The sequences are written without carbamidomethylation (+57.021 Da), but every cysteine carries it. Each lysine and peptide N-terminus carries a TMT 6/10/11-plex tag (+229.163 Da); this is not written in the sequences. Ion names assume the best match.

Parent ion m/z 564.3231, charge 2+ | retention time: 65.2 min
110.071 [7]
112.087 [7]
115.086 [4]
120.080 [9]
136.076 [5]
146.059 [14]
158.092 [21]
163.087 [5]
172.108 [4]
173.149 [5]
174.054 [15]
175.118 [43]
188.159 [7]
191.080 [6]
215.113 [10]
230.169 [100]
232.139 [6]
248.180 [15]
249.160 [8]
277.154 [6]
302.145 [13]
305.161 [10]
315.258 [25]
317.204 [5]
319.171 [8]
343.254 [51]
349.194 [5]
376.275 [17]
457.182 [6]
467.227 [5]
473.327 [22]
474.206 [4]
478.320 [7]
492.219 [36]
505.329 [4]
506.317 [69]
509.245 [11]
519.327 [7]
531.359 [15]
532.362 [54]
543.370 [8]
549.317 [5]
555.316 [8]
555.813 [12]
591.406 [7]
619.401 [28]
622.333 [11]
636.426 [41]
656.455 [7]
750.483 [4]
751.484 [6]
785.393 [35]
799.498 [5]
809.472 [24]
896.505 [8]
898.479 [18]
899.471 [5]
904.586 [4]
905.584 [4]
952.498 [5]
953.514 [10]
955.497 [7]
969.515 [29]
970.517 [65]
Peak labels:
175.118 → y1 +R
232.139 → y2 +G
319.171 → y3 +S
509.245 → y4 +W[+3.9949]
622.333 → y5 +I
785.393 → y6 +Y
343.254 → b1 +L
506.317 → b2 +Y
619.401 → b3 +I
809.472 → b4 +W[+3.9949]
896.505 → b5 +S
158.092 → y1-17
215.113 → y2-17
302.145 → y3-17
492.219 → y4-17
315.258 → a1
478.320 → a2
591.406 → a3
555.316 → precursor-18^2+
555.813 → precursor-17^2+
249.160 → internal YI-28
277.154 → internal YI
467.227 → internal YIW[+3.9949]
112.087 → immonium R-17
136.076 → immonium Y
230.169 → tag ion
Candidate peptides:
#1 LYIW[+3.9949]SGR [high, 90%]
Modifications: oxidation to kynurenine on W4 | Calculated mass: 1126.6338 Da | Mass error: -1.9 ppm | Matched intensity: 55% | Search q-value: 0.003 | Precursor neutral mass: 1126.632 Da | Order not fixed by the main ion series: none

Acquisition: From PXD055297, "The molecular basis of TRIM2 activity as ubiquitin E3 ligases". Species in the dataset: Homo sapiens and Mus musculus. Recorded for this sample: method: TMT isobaric labelling, high pH reversed-phase fractionation, nanoLC-MS/MS DDA; fraction: fraction 7. The proteins were cleaved with trypsin. Fragmented by HCD.